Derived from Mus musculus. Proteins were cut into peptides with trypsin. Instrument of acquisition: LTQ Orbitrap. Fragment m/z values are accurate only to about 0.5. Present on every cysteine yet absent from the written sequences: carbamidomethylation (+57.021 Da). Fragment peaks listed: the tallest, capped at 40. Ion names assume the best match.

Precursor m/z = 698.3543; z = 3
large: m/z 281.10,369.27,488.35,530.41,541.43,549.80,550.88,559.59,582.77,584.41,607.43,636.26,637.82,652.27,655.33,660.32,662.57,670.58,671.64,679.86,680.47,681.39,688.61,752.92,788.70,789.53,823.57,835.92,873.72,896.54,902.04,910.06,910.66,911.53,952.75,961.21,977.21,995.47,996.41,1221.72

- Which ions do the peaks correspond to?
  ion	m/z
y5	559.59
y10²⁺	549.80
y12²⁺ +KD	671.64
y13²⁺ +Y	752.92
y14²⁺ +A	788.70
y16²⁺ +DE	910.66
y17²⁺ +T	961.21
b9	995.47
b17²⁺	910.06
y8-H2O	896.54
y12-H2O²⁺	662.57
y11²⁺ or y16³⁺	607.43
b9 M+1	996.41

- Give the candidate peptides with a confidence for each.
  TATDEAYKDPSNLQGKVQK - 99%

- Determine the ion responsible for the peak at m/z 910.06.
  Assignment for m/z 910.06: b17²⁺, i.e. the first 17 residues (TATDEAYKDPSNLQGKV), charge 2+.

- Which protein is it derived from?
  Spectrin alpha chain, non-erythrocytic 1 (Sptan1, P16546), residues 595 to 613.